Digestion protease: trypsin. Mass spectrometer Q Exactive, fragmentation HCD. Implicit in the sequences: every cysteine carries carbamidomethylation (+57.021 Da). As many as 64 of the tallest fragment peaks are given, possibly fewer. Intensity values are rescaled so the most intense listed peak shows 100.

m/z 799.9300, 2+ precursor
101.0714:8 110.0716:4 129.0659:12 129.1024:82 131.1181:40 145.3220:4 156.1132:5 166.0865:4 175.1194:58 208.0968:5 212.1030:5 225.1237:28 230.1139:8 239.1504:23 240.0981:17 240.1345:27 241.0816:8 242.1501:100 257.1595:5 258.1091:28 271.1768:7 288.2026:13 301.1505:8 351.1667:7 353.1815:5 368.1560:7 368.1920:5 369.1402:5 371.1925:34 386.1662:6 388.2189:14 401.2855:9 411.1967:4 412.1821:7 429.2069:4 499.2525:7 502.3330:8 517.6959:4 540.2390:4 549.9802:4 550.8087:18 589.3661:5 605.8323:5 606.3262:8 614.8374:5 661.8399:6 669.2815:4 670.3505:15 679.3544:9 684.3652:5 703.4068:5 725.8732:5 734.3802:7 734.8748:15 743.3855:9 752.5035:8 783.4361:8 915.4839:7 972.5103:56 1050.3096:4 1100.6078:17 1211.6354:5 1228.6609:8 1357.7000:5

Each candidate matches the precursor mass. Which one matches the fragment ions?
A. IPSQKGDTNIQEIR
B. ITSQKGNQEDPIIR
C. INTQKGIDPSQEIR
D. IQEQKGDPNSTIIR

D

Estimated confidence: 99%
Matched peaks: 242.1501 b2, 175.1194 y1, 972.5103 y9, 371.1925 b3, 258.1091 internal QE, 225.1237 b2-NH3, 550.8087 y10 2+, 1100.6078 y10, 240.0981 internal QE-H2O, 670.3505 y12-H2O 2+, 734.8748 y13-NH3 2+, 288.2026 y2, 743.3855 y13 2+, 679.3544 y12 2+, 401.2855 y3, 301.1505 internal KGD, 606.3262 y11-NH3 2+, 230.1139 internal QE-CO, 783.4361 y7-NH3, 1228.6609 y11, 101.0714 immonium Q, 502.3330 y4, 499.2525 b4, 271.1768 y2-NH3, 734.3802 y13-H2O 2+, 368.1560 internal QEQ-H2O, 915.4839 y8, 386.1662 internal QEQ, 212.1030 internal PN, 614.8374 y11 2+, 589.3661 y5, 703.4068 y6, 1211.6354 y11-NH3, 684.3652 b6, 1357.7000 y12, 257.1595 internal QK, 605.8323 y11-H2O 2+, 353.1815 b3-H2O, 429.2069 internal QKGD